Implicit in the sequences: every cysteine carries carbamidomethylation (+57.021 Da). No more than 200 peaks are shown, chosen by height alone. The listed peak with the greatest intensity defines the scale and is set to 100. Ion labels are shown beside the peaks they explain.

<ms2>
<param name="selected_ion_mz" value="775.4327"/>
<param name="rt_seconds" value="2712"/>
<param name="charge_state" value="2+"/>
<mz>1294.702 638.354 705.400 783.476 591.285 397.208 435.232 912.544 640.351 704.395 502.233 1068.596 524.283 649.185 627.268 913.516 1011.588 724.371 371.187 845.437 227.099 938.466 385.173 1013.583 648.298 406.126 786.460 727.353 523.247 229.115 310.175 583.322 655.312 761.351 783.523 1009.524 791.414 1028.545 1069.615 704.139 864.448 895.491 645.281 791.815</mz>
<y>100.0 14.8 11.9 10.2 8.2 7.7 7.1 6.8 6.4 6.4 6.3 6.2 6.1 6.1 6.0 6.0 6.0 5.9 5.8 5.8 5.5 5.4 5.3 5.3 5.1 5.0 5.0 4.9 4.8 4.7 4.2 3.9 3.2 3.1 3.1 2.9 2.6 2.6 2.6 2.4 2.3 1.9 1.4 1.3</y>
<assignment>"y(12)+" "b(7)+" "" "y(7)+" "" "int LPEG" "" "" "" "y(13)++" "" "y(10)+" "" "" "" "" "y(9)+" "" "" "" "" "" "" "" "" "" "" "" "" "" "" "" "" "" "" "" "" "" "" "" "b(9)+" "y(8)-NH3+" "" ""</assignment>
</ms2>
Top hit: AALPEGVEPLAVDLR
Estimated confidence: 99%
Lower-ranked matches: none
Chemical formula: C69H116N18O22
Calculated monoisotopic mass: 1548.8512 Da
Explained intensity: 47%
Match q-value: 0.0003
Protein: Tetratricopeptide repeat family protein (CCNA_01479, A0A0H3C7F9)
Position in protein: 133-147
Protein's organism: Caulobacter vibrioides
Measured neutral mass: 1548.851 Da

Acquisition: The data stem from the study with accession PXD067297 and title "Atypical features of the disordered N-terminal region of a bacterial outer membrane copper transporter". Source organism: Caulobacter vibrioides NA1000. Sample conditions: strain: NA1000; medium: PYE. Protease for the digest: trypsin. Instrument used: timsTOF Pro.